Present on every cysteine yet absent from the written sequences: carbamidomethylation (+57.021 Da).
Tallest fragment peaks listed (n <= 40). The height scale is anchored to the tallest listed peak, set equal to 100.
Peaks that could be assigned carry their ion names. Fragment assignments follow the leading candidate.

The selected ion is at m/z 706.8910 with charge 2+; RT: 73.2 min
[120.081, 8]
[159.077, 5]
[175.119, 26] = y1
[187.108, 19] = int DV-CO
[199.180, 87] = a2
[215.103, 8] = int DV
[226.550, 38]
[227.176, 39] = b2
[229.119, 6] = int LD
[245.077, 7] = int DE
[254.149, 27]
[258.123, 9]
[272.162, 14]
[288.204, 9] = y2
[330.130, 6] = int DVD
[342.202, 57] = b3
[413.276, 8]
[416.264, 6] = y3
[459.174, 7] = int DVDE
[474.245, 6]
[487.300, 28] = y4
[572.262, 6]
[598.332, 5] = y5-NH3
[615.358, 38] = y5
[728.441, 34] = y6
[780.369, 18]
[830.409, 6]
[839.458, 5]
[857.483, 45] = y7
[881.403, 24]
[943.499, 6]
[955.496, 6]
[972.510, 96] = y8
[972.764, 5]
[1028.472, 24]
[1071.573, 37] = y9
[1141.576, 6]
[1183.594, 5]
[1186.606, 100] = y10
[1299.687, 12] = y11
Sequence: LLDVDELQAQIR (prob. 99%)
Modified residues: none
Calculated mass: 1411.7671 Da
Precursor mass error: +0.3 ppm
Bonds covered: 11 of 11
Source protein: Choline/carnitine acyltransferase domain-containing protein (FOMPIDRAFT_1117071, S8EDA4)
Location: 218-229

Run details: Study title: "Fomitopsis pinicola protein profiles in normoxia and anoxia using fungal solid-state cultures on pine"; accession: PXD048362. Sample organism: Fomitopsis pinicola. The digestion used trypsin. Data acquired on Orbitrap Exploris 480.